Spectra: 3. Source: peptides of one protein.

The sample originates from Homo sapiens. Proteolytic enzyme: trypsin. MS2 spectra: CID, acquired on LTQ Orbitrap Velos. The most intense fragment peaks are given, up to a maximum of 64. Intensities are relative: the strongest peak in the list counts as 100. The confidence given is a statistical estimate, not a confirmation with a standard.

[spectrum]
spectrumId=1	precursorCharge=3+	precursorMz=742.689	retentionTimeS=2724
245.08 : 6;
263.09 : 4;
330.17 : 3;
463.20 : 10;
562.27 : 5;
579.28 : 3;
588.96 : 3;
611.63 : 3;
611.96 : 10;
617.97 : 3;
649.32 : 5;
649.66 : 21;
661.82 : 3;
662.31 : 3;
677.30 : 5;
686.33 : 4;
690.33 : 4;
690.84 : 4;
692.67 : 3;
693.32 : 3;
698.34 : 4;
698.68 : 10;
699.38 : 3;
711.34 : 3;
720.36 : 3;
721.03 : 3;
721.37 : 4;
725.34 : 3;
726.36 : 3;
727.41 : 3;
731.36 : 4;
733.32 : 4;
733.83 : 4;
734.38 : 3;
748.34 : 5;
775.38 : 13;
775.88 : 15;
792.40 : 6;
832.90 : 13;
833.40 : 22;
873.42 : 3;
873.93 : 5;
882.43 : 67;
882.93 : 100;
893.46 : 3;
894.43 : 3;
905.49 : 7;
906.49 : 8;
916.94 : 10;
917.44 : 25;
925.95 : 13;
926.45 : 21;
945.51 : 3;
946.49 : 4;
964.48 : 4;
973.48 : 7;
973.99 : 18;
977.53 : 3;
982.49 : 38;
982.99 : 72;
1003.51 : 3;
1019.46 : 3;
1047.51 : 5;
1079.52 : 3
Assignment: HVGDLGNVTADKDGVADVSIED - firm
Labelled peaks: 245.08 = y2-H2O | 263.09 = y2 | 330.17 = int(SIE) | 463.20 = y4 | 562.27 = y5 | 579.28 = b6 | 661.82 = b13 2+ | 662.31 = b13 2+ 13C | 677.30 = y6 | 690.33 = b14 2+ | 690.84 = b14 2+ 13C | 693.32 = b7 | 731.36 = b15-NH3 2+ | 748.34 = y7 | 775.38 = b16 2+ | 775.88 = b16 2+ 13C | 792.40 = b8 | 832.90 = b17 2+ | 833.40 = b17 2+ 13C | 873.42 = b18-H2O 2+ | 873.93 = b18-NH3 2+ | 882.43 = b18 2+ | 882.93 = b18 2+ 13C | 893.46 = b9 | 916.94 = b19-H2O 2+ | 917.44 = b19-NH3 2+ | 925.95 = b19 2+ | 926.45 = b19 2+ 13C | 946.49 = b10-H2O | 964.48 = b10 | 973.48 = b20-H2O 2+ | 973.99 = b20-NH3 2+ | 982.49 = b20 2+ | 982.99 = b20 2+ 13C | 1019.46 = y10 | 1079.52 = b11

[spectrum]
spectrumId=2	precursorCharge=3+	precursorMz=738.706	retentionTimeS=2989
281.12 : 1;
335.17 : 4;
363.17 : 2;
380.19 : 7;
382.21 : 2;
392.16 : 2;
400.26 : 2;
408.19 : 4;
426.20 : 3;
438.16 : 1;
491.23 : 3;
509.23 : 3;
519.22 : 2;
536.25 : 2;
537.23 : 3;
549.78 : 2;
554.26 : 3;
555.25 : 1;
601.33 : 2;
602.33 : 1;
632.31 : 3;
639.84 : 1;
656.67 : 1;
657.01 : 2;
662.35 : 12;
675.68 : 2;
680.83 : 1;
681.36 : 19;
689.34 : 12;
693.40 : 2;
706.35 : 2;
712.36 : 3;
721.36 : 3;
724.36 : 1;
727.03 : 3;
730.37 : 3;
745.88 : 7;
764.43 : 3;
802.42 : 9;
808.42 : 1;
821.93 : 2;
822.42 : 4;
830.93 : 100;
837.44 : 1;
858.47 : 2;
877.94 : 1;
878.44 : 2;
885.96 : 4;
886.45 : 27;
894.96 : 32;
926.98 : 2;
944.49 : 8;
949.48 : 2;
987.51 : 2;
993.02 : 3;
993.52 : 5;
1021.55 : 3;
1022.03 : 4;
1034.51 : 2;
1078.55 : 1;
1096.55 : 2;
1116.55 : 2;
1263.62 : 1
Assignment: GDGPVQGIINFEQ[+0.9840]KESNGPVK - firm
Labelled peaks: 382.21 = int(GPVQ) | 400.26 = y4 | 408.19 = b5-H2O | 426.20 = b5 | 536.25 = b6-H2O | 537.23 = b6-NH3 | 549.78 = y10-H2O 2+ | 554.26 = b6 | 601.33 = y6 | 632.31 = y11 2+ | 662.35 = y18 3+ | 680.83 = y12-NH3 2+ | 681.36 = y19 3+ | 689.34 = y12 2+ | 706.35 = b8-H2O | 712.36 = y7-H2O | 724.36 = b8 | 730.37 = y7 | 745.88 = y13 2+ | 802.42 = y14 2+ | 821.93 = y15-H2O 2+ | 822.42 = y15-NH3 2+ | 830.93 = y15 2+ | 837.44 = b9 | 858.47 = y8 | 885.96 = y16-H2O 2+ | 886.45 = y16-NH3 2+ | 894.96 = y16 2+ | 944.49 = y17 2+ | 987.51 = y9 | 993.02 = y18 2+ | 993.52 = y18 2+ 13C | 1034.51 = b20 2+ | 1116.55 = y10 | 1263.62 = y11

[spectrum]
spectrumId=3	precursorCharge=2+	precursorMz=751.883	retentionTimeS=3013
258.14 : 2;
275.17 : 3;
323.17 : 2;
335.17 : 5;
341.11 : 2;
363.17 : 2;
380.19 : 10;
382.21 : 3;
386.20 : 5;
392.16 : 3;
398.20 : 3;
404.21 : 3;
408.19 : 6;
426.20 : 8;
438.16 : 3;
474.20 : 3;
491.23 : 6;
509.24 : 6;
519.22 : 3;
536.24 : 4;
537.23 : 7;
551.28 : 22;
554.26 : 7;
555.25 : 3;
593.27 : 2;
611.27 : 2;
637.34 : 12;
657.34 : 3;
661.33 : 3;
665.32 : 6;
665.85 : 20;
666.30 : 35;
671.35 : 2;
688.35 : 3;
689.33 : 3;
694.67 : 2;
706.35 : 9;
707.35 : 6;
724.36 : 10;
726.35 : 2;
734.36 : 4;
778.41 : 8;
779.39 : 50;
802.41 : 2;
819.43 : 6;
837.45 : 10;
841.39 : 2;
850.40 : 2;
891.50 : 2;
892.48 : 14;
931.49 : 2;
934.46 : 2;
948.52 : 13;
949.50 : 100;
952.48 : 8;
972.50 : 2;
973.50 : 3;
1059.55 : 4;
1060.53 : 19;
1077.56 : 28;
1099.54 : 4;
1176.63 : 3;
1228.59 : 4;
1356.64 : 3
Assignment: GDGPVQGIIN[+0.9840]FEQK - firm
Labelled peaks: 258.14 = y2-NH3 | 275.17 = y2 | 382.21 = int(GPVQ) | 386.20 = y3-H2O | 398.20 = a5 | 404.21 = y3 | 408.19 = b5-H2O | 426.20 = b5 | 536.24 = b6-H2O | 537.23 = b6-NH3 | 551.28 = y4 | 554.26 = b6 | 593.27 = b7-H2O | 611.27 = b7 | 637.34 = y11 2+ | 657.34 = y12-NH3 2+ | 665.85 = y12 2+ | 706.35 = b8-H2O | 724.36 = b8 | 779.39 = y6 | 819.43 = b9-H2O | 837.45 = b9 | 892.48 = y7 | 931.49 = y8-H2O | 934.46 = b10-H2O | 949.50 = y8 | 952.48 = b10 | 1059.55 = y9-H2O | 1060.53 = y9-NH3 | 1077.56 = y9 | 1099.54 = b11 | 1176.63 = y10 | 1228.59 = b12 | 1356.64 = b13

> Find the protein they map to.
Superoxide dismutase [Cu-Zn] (SOD1, P00441).

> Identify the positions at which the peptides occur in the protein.
GDGPVQGIINFEQK (11-24), GDGPVQGIINFEQKESNGPVK (11-31), HVGDLGNVTADKDGVADVSIED (81-102).

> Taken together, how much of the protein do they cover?
43 of its 154 residues (28%).